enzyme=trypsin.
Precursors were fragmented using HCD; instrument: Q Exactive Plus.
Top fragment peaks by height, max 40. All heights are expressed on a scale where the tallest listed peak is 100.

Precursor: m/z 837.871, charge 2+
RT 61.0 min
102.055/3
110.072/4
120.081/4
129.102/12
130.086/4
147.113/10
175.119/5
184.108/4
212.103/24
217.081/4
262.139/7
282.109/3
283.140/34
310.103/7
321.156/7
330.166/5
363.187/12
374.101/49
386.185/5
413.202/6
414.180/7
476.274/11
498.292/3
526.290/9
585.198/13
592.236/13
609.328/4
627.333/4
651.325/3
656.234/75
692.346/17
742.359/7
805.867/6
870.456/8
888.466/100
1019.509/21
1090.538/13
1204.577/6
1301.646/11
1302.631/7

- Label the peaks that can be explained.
  102.055	immonium E
129.102	y1-H2O
130.086	y1-NH3
147.113	y1
184.108	int. PN-CO
212.103	int. PN
217.081	int. SE
262.139	y2
283.140	int. PNA
310.103	b3-CH4SO
330.166	int. SEL
363.187	y3
374.101	b3
413.202	int. PVSE
414.180	int. PNAM
476.274	y4
526.290	int. PVSEL
585.198	b5
592.236	b6-CH4SO
627.333	int. PVSELT
651.325	y12++
656.234	b6
692.346	y6
805.867	precursor-CH4SO++
870.456	y8-H2O
888.466	y8
1019.509	y9
1090.538	y10
1204.577	y11
1301.646	y12

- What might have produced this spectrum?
  - [-17.0265]-QDM[+15.9949]PNAMPVSELTDK [99%]

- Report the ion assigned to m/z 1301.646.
  The ion at m/z 1301.646 is y12, corresponding to the last 12 residues (PNAMPVSELTDK), charge 1+.